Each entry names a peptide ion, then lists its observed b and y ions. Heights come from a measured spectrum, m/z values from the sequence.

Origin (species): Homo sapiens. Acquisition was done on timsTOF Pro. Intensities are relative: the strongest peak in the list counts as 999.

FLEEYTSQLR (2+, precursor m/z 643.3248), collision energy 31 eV
(261.160 490) [b2]
(390.202 678) [b3]
(503.294 999) [y4]
(519.245 478) [b4]
(604.341 520) [y5]
(682.308 406) [b5]
(767.405 272) [y6]
(783.356 254) [b6]
(896.447 381) [y7]
(1025.490 188) [y8]

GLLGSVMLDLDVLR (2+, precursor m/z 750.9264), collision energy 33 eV
(341.218 537) [b4]
(387.271 512) [y3]
(428.250 743) [b5]
(615.382 503) [y5]
(658.359 503) [b7]
(730.409 999) [y6]
(974.534 281) [y8]
(1073.602 495) [y9]

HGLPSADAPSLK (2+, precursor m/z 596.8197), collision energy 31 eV
(308.172 999) [b3]
(347.229 377) [y3]
(444.282 271) [y4]
(515.319 254) [y5]
(563.294 436) [b6]
(630.346 127) [y6]
(678.321 271) [b7]
(701.383 339) [y7]
(749.358 415) [b8]
(788.415 102) [y8]
(846.410 97) [b9]
(885.468 533) [y9]
(998.552 220) [y10]
(1055.573 114) [y11]

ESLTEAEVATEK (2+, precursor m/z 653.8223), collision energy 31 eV
(276.155 410) [y2]
(330.166 660) [b3]
(377.203 273) [y3]
(431.214 590) [b4]
(448.240 218) [y4]
(547.309 726) [y5]
(560.256 262) [b5]
(631.293 611) [b6]
(676.351 540) [y6]
(747.388 606) [y7]
(760.336 426) [b7]
(859.404 464) [b8]
(876.431 748) [y8]
(930.441 377) [b9]
(977.479 999) [y9]
(1090.563 349) [y10]
(1177.595 136) [y11]